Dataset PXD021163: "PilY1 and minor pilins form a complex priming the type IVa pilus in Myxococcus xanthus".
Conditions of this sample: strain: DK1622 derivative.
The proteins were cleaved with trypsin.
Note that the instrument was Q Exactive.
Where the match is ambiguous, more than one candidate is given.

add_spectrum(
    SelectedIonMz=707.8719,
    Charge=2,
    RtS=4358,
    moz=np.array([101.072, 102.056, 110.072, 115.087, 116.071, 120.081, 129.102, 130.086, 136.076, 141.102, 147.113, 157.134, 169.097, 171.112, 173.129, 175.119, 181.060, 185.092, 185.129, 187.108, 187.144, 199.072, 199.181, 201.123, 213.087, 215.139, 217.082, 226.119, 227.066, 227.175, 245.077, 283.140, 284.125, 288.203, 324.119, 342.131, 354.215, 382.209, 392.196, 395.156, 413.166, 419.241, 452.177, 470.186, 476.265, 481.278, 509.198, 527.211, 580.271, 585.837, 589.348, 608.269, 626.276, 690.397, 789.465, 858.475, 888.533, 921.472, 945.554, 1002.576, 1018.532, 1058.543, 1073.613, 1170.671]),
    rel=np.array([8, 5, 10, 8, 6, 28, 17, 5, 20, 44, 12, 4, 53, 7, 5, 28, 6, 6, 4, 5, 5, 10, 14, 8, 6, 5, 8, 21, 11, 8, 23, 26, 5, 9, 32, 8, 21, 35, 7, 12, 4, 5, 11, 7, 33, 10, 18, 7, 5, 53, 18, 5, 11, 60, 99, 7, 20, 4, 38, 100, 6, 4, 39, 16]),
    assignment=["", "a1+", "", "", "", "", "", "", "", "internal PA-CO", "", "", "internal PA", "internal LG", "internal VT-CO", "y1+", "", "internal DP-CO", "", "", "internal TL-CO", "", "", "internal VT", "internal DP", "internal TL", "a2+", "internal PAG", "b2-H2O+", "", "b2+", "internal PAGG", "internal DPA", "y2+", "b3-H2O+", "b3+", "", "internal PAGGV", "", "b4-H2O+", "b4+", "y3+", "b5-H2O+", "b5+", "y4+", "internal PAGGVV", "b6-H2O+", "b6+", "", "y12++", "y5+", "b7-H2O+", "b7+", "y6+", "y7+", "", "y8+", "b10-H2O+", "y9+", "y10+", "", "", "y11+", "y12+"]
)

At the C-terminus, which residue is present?
Arginine, written R.

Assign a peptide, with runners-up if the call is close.
EDPAGGVVTLGMLR [0.99]

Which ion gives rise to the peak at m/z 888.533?
The signal at m/z 888.533 is annotated y8+: the last 8 residues (VVTLGMLR), charge 1+.

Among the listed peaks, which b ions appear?
b2, b3, b4, b5, b6 and b7.